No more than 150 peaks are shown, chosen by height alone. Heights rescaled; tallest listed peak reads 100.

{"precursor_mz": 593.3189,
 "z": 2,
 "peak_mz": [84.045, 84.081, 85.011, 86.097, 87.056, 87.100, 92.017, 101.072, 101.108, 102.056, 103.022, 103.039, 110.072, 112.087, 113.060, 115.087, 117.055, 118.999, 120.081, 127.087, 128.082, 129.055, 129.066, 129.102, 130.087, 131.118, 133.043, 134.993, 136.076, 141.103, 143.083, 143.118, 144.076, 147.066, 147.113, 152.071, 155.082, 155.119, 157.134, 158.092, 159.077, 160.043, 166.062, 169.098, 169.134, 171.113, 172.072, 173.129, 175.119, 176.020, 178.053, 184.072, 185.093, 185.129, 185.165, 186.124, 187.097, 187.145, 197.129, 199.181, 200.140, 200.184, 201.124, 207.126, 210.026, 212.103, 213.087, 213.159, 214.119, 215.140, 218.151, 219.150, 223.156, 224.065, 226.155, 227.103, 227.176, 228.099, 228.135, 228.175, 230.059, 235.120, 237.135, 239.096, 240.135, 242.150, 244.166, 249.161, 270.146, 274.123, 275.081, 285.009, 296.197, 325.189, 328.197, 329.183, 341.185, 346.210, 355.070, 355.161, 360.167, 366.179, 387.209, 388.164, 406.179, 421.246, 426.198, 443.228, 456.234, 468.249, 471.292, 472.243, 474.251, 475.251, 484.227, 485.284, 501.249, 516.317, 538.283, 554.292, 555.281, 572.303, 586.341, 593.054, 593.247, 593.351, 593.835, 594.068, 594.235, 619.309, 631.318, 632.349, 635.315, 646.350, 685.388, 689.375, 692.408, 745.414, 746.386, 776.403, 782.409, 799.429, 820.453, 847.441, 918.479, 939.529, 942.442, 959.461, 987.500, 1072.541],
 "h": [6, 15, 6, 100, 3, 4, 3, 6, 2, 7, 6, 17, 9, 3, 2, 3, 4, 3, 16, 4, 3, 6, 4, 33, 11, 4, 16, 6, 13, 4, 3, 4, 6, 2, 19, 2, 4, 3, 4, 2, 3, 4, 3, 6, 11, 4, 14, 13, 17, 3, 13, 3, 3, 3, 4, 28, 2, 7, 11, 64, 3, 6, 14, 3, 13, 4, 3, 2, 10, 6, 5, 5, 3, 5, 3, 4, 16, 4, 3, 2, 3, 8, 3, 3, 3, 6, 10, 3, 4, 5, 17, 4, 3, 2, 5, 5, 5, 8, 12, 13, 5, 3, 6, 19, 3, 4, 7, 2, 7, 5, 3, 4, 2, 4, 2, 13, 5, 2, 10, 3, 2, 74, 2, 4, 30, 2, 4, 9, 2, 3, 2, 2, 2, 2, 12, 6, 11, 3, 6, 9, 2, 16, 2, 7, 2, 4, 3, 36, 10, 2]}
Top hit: IIC[Carbamidomethyl]NLPEQAK 99%
Calculated monoisotopic mass: 1184.6223 Da; Mass error: +0.8 ppm; Bonds covered: 9 of 9; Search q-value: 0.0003; Source protein: mRNA transport regulator MTR10 (MTR10, Q99189); Location: 476-485; Species: Saccharomyces cerevisiae; Observed mass: 1184.623 Da; Residues the ladder does not order: none
Marked peaks:
84.045: Imm-E-H2O
84.081: Imm-K-NH3
86.097: Imm-L/I
87.056: Imm-N
87.100: Imm-L/I M+1
101.072: Imm-Q
101.108: Imm-K
102.056: Imm-E
129.102: y1-H2O
130.087: y1-NH3
133.043: Imm-C(cam)
147.113: y1
199.181: a2
200.140: y2-H2O
200.184: a2 M+1
201.124: y2-NH3
218.151: y2
227.176: b2
325.189: int. NLP
328.197: y3-H2O
329.183: y3-NH3
346.210: y3
355.161: int. PEQ
387.209: b3
388.164: int. IC[Carbamidomethyl]N
426.198: int. PEQA
468.249: int. LPEQ
475.251: y4
484.227: b4-NH3
501.249: b4
554.292: y5-H2O
555.281: y5-NH3
572.303: y5
685.388: y6
782.409: y7-NH3
799.429: y7
942.442: y8-NH3
959.461: y8
1072.541: y9

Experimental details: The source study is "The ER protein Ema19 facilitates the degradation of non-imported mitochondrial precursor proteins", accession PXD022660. Species in the dataset: Chlamydomonas reinhardtii and Saccharomyces cerevisiae. Sample conditions: material: cell lysate; medium: full medium with 2% glucose; extract: GFP-Trap co-immunoprecipitation, on-bead tryptic digest. Proteolytic enzyme: trypsin. Note that the instrument was Q Exactive HF. Processing: isotope clusters collapsed and converted to charge 1; other peaks left as measured.